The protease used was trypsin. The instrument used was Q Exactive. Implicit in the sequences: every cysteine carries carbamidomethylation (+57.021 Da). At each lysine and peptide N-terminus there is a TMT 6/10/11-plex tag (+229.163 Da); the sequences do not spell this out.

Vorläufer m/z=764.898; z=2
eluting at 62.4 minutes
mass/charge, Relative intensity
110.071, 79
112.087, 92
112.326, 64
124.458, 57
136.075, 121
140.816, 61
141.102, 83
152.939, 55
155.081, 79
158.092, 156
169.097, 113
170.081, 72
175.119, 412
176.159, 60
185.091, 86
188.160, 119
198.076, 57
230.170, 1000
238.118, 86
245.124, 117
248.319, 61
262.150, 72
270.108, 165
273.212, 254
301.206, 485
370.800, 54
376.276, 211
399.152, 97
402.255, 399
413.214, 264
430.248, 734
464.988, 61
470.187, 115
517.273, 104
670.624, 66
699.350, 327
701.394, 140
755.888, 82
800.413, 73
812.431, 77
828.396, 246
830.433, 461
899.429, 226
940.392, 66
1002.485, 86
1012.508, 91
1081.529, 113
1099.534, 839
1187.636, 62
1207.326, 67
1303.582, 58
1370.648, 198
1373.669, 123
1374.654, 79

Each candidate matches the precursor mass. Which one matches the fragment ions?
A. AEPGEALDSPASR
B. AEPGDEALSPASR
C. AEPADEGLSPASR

The answer is AEPGDEALSPASR, option B. The matched b and y ions number 8 for A, 13 for B and 9 for C.

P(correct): 90%
Identified fragments: Imm-R-NH3 at 112.087, int(PA-CO) at 141.102, int(PG) at 155.081, y1-NH3 at 158.092, int(PA) at 169.097, y1 at 175.119, int(SP) at 185.091, whole tag at 230.170, y2-NH3 at 245.124, y2 at 262.150, int(PGD) at 270.108, a1 at 273.212, b1 at 301.206, int(EPGD) at 399.152, a2 at 402.255, y4-NH3 at 413.214, b2 at 430.248, int(PGDEA) at 470.187, y5 at 517.273, b5 at 699.350, y7 at 701.394, parent-H2O++ at 755.888, y8-H2O at 812.431, b6 at 828.396, y8 at 830.433, b7 at 899.429, y10 at 1002.485, b8 at 1012.508, b9-H2O at 1081.529, b9 at 1099.534